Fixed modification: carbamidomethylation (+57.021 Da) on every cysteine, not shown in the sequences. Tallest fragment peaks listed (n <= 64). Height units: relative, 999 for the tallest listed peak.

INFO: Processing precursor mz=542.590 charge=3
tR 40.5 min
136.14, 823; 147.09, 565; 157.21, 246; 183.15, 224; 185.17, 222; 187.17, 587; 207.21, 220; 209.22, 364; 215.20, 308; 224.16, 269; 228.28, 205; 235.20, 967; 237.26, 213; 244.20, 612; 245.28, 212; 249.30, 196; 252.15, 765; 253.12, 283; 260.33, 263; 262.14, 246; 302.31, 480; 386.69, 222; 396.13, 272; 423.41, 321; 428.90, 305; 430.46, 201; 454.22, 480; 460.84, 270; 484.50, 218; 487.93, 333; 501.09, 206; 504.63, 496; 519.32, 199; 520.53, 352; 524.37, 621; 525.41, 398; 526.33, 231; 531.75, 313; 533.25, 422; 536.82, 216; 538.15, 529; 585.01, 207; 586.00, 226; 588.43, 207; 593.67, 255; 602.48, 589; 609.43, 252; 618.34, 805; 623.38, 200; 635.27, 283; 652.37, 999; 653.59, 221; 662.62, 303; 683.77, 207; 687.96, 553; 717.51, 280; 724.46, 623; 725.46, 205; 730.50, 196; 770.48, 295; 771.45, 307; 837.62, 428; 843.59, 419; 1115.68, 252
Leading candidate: NHGEVDHLDGEYIK [99%]
Modifications: none; Calculated monoisotopic mass: 1624.7481 Da; Cleavages seen: 9 of 13; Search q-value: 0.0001; Protein: DUF2171 domain-containing protein (DR_1348, Q9RUN6); Position in protein: 19-32; Species: Deinococcus radiodurans
Peaks accounted for:
mz,ion
136.14,Y immonium
147.09,y1+
224.16,a2+
252.15,b2+
260.33,y2+
423.41,y3+
487.93,y8++
519.32,b5-H2O+
538.15,b10++
586.00,y10-H2O++
602.48,b11++
609.43,y5+
635.27,b6-NH3+
652.37,b6+
683.77,b12++
687.96,y12++
724.46,y6+
725.46,y6+ 13C
837.62,y7+

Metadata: The proteins underwent trypsin digestion. Spectra were acquired by HCD fragmentation. Fragment masses are of low resolution, good to about 0.5 m/z.